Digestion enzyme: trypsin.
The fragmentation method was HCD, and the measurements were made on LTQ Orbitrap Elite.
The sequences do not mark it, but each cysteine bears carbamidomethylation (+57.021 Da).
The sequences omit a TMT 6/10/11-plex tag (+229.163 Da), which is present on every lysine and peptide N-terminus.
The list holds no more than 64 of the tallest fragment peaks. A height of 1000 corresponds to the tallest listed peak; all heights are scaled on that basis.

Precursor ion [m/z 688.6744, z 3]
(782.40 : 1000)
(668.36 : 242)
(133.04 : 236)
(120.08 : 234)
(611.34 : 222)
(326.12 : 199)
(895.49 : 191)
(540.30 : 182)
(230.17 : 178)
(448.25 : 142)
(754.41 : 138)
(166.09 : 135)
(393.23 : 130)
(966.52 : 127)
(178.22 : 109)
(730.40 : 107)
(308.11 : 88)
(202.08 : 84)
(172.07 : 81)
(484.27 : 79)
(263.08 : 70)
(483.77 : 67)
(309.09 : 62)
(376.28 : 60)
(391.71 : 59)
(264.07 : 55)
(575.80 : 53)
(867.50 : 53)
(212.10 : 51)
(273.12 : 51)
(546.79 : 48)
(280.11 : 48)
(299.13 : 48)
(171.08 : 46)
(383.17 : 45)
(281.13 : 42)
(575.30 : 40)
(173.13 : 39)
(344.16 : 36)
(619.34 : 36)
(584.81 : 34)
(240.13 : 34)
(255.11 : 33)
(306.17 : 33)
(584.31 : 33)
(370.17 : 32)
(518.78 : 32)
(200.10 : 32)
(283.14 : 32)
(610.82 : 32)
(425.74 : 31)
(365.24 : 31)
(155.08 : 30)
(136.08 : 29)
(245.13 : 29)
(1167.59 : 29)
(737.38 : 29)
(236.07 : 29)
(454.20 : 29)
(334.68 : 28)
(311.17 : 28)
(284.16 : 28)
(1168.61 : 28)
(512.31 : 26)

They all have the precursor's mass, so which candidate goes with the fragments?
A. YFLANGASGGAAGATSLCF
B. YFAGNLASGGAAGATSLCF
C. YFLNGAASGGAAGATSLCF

YFAGNLASGGAAGATSLCF, candidate B.

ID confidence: near certain
Fragment annotation: 120.08 [immonium F]; 133.04 [immonium C(cam)]; 136.08 [immonium Y]; 166.09 [y1]; 172.07 [internal GN]; 200.10 [internal GAA]; 202.08 [internal SGG]; 230.17 [cleaved tag]; 273.12 [internal ASGG]; 308.11 [y2-H2O]; 326.12 [y2]; 365.24 [a1]; 393.23 [b1]; 540.30 [b2]; 611.34 [b3]; 668.36 [b4]; 754.41 [a5]; 782.40 [b5]; 867.50 [a6]; 895.49 [b6]; 966.52 [b7]; 1167.59 [b10]